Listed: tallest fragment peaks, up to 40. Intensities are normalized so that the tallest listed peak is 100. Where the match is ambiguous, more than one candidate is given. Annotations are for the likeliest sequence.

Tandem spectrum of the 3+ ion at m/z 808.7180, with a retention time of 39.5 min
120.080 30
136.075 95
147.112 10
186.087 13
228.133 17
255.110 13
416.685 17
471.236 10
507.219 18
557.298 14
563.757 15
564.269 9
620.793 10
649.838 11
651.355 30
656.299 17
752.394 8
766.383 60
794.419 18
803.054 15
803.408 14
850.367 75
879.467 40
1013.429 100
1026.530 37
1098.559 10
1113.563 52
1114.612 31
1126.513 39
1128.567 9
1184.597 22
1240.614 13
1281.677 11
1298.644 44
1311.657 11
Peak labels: 147.11 is y1 +K, 651.36 is y5, 766.38 is y6 +D, 879.47 is y7 +I, 1026.53 is y8 +F, 1113.56 is y9 +S, 1184.60 is y10 +A, 1298.64 is y11 +N, 471.24 is b4, 850.37 is b7 +YTD, 1013.43 is b8 +Y, 507.22 is b8++, 1126.51 is b9 +I, 563.76 is b9++, 656.30 is b11++ +NA, 416.69 is b7-H2O++, 803.05 is parent-NH3+++, 186.09 is int(GQ), 228.13 is int(IN), 120.08 is immonium F, 136.08 is immonium Y
First choice: RGQEYTDYINASFIDGYRQK
Match probability: 99%
Elemental formula: C107H158N30O35
Protein match: Receptor-type tyrosine-protein phosphatase epsilon (PTPRE, P23469)
Protein positions: 474-493
Organism: Homo sapiens

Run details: Sample origin: Homo sapiens. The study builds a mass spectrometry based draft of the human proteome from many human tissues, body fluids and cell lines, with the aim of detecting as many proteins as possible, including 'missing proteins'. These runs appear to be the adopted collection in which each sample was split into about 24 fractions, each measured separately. The sample was digested using trypsin. The fragments were produced by HCD.